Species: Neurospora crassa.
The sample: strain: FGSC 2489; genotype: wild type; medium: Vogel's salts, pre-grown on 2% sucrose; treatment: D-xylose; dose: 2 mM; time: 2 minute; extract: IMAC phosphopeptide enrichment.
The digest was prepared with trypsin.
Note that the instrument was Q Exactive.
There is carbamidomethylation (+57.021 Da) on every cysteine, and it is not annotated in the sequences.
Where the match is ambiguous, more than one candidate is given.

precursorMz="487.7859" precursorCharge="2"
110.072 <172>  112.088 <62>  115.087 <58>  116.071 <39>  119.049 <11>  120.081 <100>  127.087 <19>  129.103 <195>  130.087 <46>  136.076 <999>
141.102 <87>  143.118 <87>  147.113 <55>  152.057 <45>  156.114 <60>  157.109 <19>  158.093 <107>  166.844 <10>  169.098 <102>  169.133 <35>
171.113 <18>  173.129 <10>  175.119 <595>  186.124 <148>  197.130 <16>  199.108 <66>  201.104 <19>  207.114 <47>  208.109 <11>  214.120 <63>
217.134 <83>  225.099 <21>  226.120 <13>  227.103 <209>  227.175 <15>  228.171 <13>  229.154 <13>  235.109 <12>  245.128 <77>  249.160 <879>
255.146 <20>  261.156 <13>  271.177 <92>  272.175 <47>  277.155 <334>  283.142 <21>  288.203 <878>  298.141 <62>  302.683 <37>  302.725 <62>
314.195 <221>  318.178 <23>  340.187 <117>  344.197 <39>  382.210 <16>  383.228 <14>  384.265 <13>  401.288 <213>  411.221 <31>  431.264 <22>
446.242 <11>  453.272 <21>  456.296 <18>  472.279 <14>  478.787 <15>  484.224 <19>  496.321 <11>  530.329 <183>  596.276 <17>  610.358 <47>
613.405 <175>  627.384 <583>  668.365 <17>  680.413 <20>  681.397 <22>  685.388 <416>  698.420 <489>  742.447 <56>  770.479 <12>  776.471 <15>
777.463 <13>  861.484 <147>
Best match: LYAPEILR (prob. 99%)
Mods: none
Monoisotopic mass: 973.5597 Da
Mass error: -2.5 ppm
Bonds covered: 7 of 7
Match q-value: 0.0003
Protein's organism: Neurospora crassa
Precursor neutral mass: 973.557 Da
Residues the ladder does not order: none
Assigned peaks: 112.088: immonium R-NH3; 136.076: immonium Y; 141.102: int(AP-CO); 157.109: y1-H2O+; 158.093: y1-NH3+; 169.098: int(AP); 175.119: y1+; 199.108: int(PE-CO); 207.114: int(YA-CO); 227.103: int(PE); 227.175: int(IL); 235.109: int(YA); 249.160: a2+; 271.177: y2-NH3+; 277.155: b2+; 288.203: y2+; 298.141: int(APE); 314.195: y5++; 340.187: int(PEI); 384.265: y3-NH3+; 401.288: y3+; 411.221: int(APEI); 453.272: int(PEIL); 478.787: parent-H2O++; 530.329: y4+; 610.358: y5-NH3+; 627.384: y5+; 680.413: y6-H2O+; 681.397: y6-NH3+; 698.420: y6+; 861.484: y7+